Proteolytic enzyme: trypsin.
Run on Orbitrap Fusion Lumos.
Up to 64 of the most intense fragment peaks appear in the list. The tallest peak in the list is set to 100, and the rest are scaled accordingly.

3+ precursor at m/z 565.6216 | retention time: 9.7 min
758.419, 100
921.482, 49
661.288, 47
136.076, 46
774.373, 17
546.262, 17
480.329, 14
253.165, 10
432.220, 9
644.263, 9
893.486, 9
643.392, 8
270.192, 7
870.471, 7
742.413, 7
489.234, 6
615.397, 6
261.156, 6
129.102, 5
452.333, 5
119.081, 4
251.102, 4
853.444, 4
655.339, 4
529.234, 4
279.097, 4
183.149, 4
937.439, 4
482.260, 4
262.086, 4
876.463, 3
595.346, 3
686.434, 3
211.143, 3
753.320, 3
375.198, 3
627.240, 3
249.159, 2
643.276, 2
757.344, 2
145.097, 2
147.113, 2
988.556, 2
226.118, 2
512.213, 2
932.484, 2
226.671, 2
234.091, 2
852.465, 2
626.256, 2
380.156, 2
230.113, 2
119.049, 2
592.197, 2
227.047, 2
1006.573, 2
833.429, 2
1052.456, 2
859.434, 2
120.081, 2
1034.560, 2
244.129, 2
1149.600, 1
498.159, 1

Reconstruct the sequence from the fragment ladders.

Precursor m/z = 565.6216, charge = 3+, neutral mass = 1693.843 Da.

y ions, from the C-terminus, starting at water plus a proton (19.018):
y1 147.113: +128.095 = K
y2 261.156: +114.043 = N
y3 375.198: +114.042 = N
y4 432.220: +57.022 = G
y5 546.262: +114.042 = N
y6 661.288: +115.026 = D
y7 774.373: +113.085 = L/I
y8 937.439: +163.066 = Y
y9 1052.456: +115.017 = D
Last y -> MH+ (whole peptide): 642.39 = an unread stretch

b series, reading in from the N-terminus, initial value a proton (1.007):
b2 270.192: +269.185 = a gap, perhaps L/I + R
b4 480.329: +210.137 = a gap, perhaps L/I + P
b5 643.392: +163.063 = Y
b6 758.419: +115.027 = D
b7 921.482: +163.063 = Y
b8 1034.560: +113.078 = L/I
b9 1149.600: +115.040 = D

Together the steps give <269.185><210.137>YDYLDNGNNK, with each open stretch written as its mass. Any L could be I.

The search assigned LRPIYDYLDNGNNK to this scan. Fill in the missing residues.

269.185 = LR (calculated 269.185)
210.137 = PI (calculated 210.137)
Calculated mass 1693.842 Da; observed 1693.843 Da.

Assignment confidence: almost certain, 99%
Labelled peaks:
129.102: y1-H2O
136.076: immonium Y
147.113: y1
183.149: int. PI-CO
211.143: int. PI
244.129: y2-NH3
251.102: int. YD-CO
253.165: b2-NH3
261.156: y2
270.192: b2
279.097: int. YD
375.198: y3
432.220: y4
452.333: a4
480.329: b4
489.234: int. PIYD
529.234: y5-NH3
546.262: y5
615.397: a5
643.276: y6-H2O
643.392: b5
644.263: y6-NH3
661.288: y6
757.344: y7-NH3
758.419: b6
774.373: y7
893.486: a7
921.482: b7
937.439: y8
1006.573: a8
1034.560: b8
1052.456: y9
1149.600: b9